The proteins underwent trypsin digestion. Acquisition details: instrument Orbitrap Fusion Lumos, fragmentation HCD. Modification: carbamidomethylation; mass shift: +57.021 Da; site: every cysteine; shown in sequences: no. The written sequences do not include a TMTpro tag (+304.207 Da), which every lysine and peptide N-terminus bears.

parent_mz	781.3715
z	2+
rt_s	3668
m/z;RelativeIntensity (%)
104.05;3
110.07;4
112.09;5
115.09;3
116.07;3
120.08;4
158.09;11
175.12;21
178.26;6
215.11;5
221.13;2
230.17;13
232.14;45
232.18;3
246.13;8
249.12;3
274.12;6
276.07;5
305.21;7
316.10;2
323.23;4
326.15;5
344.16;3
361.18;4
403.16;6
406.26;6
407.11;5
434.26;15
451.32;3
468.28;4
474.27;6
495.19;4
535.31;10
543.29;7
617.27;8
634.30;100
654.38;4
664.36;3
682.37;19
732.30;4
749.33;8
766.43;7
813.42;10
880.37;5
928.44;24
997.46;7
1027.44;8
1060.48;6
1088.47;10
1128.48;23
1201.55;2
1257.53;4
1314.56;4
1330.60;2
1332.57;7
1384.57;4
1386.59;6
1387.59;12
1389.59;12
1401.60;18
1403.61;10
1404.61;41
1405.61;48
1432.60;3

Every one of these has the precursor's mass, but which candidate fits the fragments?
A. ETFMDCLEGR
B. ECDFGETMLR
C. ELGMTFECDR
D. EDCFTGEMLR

ETFMDCLEGR, listed as A.

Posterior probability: 99%
Annotation:
- y1, 175.12
- y2, 232.14
- y3, 361.18
- y4, 474.27
- y5, 634.30
- y6, 749.33
- y7, 880.37
- y8, 1027.44
- y9, 1128.48
- b1, 434.26
- b2, 535.31
- b3, 682.37
- b4, 813.42
- b5, 928.44
- b6, 1088.47
- b7, 1201.55
- b8, 1330.60
- y1-NH3, 158.09
- y2-NH3, 215.11
- y3-NH3, 344.16
- y5-NH3, 617.27
- y6-NH3, 732.30
- b3-H2O, 664.36
- a1, 406.26
- a3, 654.38
- a6, 1060.48
- internal TF-CO, 221.13
- internal CL-CO, 246.13
- internal TF, 249.12
- internal CL, 274.12
- internal DC, 276.07
- internal CLE, 403.16
- internal MDC, 407.11
- internal TFMD, 495.19
- M immonium, 104.05
- R-NH3 immonium, 112.09
- F immonium, 120.08
- intact tag, 305.21